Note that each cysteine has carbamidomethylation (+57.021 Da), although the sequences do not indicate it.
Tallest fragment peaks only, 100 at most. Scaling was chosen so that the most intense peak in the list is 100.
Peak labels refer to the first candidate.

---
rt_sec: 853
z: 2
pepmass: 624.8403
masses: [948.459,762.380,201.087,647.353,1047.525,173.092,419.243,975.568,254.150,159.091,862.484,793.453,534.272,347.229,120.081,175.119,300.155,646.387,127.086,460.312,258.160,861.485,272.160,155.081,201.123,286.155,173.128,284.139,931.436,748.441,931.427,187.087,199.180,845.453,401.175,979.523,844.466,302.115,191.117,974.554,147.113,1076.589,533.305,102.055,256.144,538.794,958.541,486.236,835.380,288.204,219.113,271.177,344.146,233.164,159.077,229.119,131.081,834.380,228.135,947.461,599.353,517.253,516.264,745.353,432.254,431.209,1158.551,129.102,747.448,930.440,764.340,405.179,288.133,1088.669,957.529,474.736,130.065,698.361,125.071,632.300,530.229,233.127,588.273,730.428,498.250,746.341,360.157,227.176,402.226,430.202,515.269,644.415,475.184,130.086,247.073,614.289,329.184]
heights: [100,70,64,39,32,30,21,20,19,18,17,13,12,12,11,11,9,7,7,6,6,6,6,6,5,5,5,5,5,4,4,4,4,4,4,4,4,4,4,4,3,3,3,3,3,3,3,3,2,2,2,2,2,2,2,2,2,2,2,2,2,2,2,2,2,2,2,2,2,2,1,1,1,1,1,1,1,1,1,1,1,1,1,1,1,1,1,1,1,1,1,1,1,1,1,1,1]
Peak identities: 120.081 Imm-F | 155.081 b2-H2O | 159.091 Imm-W | 173.092 b2 | 175.119 y1 | 432.254 y4 | 533.305 y5 | 538.794 y9^2 | 646.387 y6 | 698.361 b6-H2O | 793.453 y7 | 979.523 y8 | 1076.589 y9
Suggested sequence: ATPWFLTSLGR
How sure: very strong
Mods: none
Calculated mass: 1247.6663 Da
Mass error: -0.2 ppm
Matched intensity: 16%
Residues whose order the peaks leave open: A1-T2, S8-G10

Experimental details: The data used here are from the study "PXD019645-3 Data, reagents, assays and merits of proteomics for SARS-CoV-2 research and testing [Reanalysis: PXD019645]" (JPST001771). Conditions of this sample: material: cells. Digest: trypsin. The mass spectrometer used for acquisition was Orbitrap Fusion Lumos.